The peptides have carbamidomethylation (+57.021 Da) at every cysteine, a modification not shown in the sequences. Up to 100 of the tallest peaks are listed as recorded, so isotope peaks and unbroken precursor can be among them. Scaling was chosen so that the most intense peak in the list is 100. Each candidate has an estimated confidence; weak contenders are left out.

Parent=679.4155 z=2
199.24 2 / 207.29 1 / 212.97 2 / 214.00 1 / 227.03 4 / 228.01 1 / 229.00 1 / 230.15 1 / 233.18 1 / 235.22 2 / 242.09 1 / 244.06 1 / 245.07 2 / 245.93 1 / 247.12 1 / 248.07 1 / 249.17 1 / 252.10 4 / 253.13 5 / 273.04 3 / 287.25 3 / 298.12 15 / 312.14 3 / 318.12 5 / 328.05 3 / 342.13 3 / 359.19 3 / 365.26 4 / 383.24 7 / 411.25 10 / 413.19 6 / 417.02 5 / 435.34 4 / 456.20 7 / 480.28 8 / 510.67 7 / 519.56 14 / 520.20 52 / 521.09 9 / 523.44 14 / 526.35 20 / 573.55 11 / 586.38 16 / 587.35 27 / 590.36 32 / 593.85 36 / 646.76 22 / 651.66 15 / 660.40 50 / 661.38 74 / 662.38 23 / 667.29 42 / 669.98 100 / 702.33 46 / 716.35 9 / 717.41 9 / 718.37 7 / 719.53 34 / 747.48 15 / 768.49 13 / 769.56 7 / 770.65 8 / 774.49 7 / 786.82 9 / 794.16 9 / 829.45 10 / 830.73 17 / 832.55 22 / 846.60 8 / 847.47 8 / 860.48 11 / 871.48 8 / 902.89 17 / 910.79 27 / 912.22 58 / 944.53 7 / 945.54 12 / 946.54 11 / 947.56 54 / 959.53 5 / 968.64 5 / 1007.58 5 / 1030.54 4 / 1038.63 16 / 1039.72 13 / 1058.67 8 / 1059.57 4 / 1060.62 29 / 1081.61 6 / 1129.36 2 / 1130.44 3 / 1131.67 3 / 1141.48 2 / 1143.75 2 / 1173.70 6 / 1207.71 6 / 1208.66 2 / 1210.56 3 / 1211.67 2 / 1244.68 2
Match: IAILDIEPQTLK(+4.03) (firm, 99%)
Molecular formula: C62H104[2H]4N14O19
Calculated monoisotopic mass: 1356.8166 Da
Error: -0.1 ppm
Intensity explained: 31%
Protein match: 55 kDa erythrocyte membrane protein (MPP1, Q00013)
Protein's organism: Homo sapiens
Order not fixed by the main ion series: I1-A2, P8-Q9, T10-L11
Peak identities: b3 298.12; y3 365.26; a4 383.24; b4 411.25; b5 526.35; y10^2 587.35; y5 590.36; precursor-H2O^2 669.98; y6 719.53; b7 768.49; b7+i 769.56; y7 832.55; y8 947.56; y9 1060.62; y10 1173.70; b11 1207.71; b11+i 1208.66

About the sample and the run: The analysed material came from Homo sapiens. Recorded for this sample: strain: Flp-In T-REx 293; material: cells; time: 3 h induction. The digestion used trypsin. For these measurements the instrument was LTQ Orbitrap Elite. Fragments were measured at unit resolution, so match them within 0.5 m/z.